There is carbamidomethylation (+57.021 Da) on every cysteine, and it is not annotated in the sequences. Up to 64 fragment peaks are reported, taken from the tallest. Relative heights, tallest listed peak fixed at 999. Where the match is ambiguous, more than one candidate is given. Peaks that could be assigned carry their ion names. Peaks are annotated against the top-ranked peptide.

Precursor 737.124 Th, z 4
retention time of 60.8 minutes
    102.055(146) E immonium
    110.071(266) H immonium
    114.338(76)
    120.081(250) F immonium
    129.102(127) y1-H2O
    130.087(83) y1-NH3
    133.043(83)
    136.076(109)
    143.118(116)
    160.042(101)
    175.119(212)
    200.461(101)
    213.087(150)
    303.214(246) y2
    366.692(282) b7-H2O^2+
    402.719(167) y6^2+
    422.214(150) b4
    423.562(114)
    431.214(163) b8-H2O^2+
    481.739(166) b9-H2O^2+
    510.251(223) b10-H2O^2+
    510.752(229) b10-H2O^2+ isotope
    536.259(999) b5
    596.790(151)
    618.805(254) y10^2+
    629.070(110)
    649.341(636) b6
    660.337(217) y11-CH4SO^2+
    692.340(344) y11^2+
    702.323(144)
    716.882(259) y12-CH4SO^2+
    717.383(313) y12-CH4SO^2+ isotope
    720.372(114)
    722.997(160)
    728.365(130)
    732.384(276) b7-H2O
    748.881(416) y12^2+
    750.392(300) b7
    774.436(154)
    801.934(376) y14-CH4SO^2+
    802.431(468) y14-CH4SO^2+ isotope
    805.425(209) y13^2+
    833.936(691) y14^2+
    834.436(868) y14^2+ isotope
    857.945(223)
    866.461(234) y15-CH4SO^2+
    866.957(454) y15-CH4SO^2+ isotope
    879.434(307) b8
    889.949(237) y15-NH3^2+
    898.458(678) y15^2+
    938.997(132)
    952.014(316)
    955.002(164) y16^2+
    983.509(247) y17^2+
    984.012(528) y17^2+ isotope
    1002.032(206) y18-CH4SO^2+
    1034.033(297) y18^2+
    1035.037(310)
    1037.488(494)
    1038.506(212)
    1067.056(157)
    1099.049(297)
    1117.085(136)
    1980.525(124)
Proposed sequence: HQGVNITETGLEGLLFGM(+15.99)LDRETDRK
Match confidence: 0.99
Formula: C125H205N37O43S; Explained intensity: 74%; Backbone bonds with an ion: 15 of 25; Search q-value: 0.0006; Observed mass: 2944.467 Da

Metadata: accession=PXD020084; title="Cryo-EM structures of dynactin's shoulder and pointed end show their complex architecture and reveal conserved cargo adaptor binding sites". Biological source: Homo sapiens. Sample details: run type: fraction series; material: purified dynactin complex from brain; treatment: BS3 crosslinking; dose: 1.5 mM BS3; time: 2 hours crosslinking at 4 °C; extract: strong cation exchange crosslink enrichment; fraction: SCX fractions 24-27. Proteolysis was carried out with trypsin. Instrument for these spectra: Orbitrap Fusion Lumos.